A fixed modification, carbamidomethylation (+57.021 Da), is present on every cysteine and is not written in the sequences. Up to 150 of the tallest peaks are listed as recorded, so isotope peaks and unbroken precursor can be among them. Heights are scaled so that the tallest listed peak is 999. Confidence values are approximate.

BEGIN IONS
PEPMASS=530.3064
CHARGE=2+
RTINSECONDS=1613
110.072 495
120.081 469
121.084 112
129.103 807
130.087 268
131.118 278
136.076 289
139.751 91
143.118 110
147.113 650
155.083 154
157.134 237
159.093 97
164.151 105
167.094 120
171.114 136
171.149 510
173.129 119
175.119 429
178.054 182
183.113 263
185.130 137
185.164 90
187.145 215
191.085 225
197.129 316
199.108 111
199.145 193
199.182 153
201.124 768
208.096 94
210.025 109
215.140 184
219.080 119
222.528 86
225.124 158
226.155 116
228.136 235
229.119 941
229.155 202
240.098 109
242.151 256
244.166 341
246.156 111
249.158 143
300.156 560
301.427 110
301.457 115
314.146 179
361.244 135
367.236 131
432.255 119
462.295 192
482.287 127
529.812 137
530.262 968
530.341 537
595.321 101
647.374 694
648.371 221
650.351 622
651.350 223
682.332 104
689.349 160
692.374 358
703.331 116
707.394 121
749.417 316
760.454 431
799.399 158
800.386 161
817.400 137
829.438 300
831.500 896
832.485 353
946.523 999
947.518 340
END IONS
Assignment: IDAINATTIK [99%]
PTMs: none
Error: +1.0 ppm
Matched intensity: 36%
Backbone bonds with an ion: 7 of 9
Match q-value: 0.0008
From protein: Mitochondrial-processing peptidase subunit beta (pmpcb, Q5EB15)
Measured neutral mass: 1058.598 Da
Residues whose order the peaks leave open: N5-A6, T8-I9
Peak identities:
- y1-H2O, 129.103
- y1-NH3, 130.087
- y1, 147.113
- a2, 201.124
- b2, 229.119
- b3, 300.156
- y3, 361.244
- y4, 462.295
- y6, 647.374
- y7, 760.454
- y8, 831.500
- y9, 946.523
- y9 13C, 947.518

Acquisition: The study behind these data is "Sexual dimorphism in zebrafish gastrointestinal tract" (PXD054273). The biological source of the sample is Danio rerio. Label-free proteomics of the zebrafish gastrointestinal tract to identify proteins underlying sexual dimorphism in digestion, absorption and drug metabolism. Sample conditions: material: gastrointestinal tract. Peptides were generated by digestion with trypsin. The mass spectrometer used was Q Exactive HF, with HCD as the fragmentation method.